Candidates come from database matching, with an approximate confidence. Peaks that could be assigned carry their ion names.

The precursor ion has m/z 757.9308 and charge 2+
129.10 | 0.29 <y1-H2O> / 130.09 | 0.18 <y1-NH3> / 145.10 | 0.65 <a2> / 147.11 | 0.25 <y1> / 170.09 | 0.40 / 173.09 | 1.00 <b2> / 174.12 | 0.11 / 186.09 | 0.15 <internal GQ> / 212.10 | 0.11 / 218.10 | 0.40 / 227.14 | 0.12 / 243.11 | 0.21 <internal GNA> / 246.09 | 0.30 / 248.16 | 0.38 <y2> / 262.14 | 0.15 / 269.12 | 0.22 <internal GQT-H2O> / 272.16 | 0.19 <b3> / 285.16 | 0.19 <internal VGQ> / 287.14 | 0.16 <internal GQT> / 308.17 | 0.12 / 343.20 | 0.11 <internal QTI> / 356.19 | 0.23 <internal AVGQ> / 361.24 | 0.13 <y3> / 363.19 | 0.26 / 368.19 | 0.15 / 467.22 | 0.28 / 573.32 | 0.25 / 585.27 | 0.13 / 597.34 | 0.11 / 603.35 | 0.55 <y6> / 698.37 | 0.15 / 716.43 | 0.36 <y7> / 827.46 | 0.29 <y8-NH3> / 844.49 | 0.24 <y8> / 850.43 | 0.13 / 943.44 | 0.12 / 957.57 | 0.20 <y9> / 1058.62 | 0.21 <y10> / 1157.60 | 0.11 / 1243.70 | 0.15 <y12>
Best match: TAVGQTIQIGNAITK (confident, 99%)
Modified residues: none; Calculated monoisotopic mass: 1513.8464 Da; Bond coverage: 10 of 14; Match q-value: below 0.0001; From protein: Cell division protein FtsZ (ftsZ, B4F106); Protein's organism: Proteus mirabilis; Neutral mass: 1513.847 Da; Order not fixed by the main ion series: T1-A2, G4-Q5, G10-A12
Looks chimeric with: NMIGLHYNPITDK (2+, m/z 758.38): 246.09 is b2 | 262.14 is y2 | 363.19 is y3 | 573.32 is y5 | 850.43 is y7 | 943.44 is b8 | 1157.60 is y10

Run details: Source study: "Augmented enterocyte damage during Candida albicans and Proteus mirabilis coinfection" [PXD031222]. Species in the dataset: Candida albicans and Proteus mirabilis HI4320. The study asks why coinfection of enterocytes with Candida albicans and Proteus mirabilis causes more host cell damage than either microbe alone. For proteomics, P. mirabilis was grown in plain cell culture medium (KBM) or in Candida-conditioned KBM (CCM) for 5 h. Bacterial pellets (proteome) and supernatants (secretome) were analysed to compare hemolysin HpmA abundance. The sample: strain: HI4320; medium: KBM cell culture medium; treatment: none (unconditioned medium); time: 5 h. Proteolysis: trypsin. The peptides were measured on Q Exactive HF.